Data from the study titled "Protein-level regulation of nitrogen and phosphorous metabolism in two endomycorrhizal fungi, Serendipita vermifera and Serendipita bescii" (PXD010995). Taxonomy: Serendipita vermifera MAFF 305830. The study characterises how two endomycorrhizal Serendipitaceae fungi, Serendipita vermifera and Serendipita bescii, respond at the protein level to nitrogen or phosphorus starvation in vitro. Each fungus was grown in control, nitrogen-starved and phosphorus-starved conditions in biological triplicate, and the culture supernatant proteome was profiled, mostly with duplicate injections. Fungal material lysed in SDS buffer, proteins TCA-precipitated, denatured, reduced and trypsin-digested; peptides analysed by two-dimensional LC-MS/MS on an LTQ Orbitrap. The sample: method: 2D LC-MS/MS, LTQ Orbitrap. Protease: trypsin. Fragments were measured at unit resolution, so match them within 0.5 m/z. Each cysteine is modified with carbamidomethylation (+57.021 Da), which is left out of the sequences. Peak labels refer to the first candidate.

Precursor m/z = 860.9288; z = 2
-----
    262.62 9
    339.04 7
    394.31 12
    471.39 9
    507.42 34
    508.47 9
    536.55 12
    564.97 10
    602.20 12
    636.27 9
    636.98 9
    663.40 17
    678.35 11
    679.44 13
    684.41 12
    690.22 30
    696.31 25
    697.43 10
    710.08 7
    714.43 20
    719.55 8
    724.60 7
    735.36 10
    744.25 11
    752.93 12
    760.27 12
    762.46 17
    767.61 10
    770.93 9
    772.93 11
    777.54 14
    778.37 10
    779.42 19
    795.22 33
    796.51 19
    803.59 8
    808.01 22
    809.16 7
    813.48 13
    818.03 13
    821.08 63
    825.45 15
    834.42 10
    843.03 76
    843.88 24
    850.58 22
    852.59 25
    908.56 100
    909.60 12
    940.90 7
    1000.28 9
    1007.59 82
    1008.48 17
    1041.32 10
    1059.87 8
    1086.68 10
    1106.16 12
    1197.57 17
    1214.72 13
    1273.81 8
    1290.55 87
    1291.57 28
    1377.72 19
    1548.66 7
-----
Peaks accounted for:
507.42 y5
508.47 y5 iso1
663.40 y7
696.31 b8-H2O
714.43 b8
796.51 b9-NH3
803.59 y9-H2O
813.48 b9
821.08 y9
825.45 y18^2+
908.56 y10
909.60 y10 iso1
1007.59 y11
1008.48 y11 iso1
1197.57 b14-NH3
1214.72 b14
1290.55 y14
1291.57 y14 iso1
1377.72 y15
1548.66 y17
Rank 1: ATGNSPSVVSGTGVSTSGR
Estimated confidence: 0.99
Modified residues: none
Elemental formula: C68H117N23O29
Monoisotopic mass: 1719.8388 Da
Matched intensity: 50%
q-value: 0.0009
Protein: Disintegrin and metalloproteinase domain-containing protein B (M408DRAFT_303040, A0A0C2X7I9)
Protein's organism: Serendipita vermifera
Neutral mass: 1719.843 Da
Order not shown by the fragments: G3-N4, P6-V8, G11-T12, G13-V14, S15-R19